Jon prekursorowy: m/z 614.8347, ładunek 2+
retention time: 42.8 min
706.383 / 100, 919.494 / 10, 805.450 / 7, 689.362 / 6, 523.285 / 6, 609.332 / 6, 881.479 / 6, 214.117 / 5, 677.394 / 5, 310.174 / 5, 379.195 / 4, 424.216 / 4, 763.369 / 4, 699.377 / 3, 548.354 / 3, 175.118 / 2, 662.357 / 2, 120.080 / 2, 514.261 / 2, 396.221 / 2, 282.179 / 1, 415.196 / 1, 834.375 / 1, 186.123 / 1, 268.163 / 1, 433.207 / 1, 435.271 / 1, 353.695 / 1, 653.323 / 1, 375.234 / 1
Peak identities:
175.118 → y1 +R
375.234 → y3 +TV
609.332 → y5 +SF
706.383 → y6 +P
353.695 → y6²⁺
805.450 → y7 +V
919.494 → y8 +N
310.174 → b3 +[Gln->pyro-Glu]-QVV
424.216 → b4 +N
523.285 → b5 +V
689.362 → b7-H2O
282.179 → a3
396.221 → a4
186.123 → internal-VN-CO
214.117 → internal-VN
433.207 → internal-PSFT
120.080 → immonium F
Match: [Gln->pyro-Glu]-QVVNVPSFTVR
Confidence: 99%
Competing matches: none
Mass error: -5.1 ppm | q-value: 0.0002 | Order not shown by the fragments: Q1-V3, S7-F8, T9-V10
Probable co-eluting peptide: ANKDAEAEEGFEILFR (3+), giving y3 435.271, y4 548.354, y5 677.394, y7 881.479

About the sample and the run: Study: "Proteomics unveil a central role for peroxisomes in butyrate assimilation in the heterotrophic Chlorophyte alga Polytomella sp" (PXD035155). Sample: Polytomella sp. SAG 198.80. Experimental condition: strain: SAG 198.80; material: cells; medium: HAP medium with acetate (1 gC/L); time: exponential growth phase. Proteins were subjected to digestion with trypsin. The measurements were made on Q Exactive HF.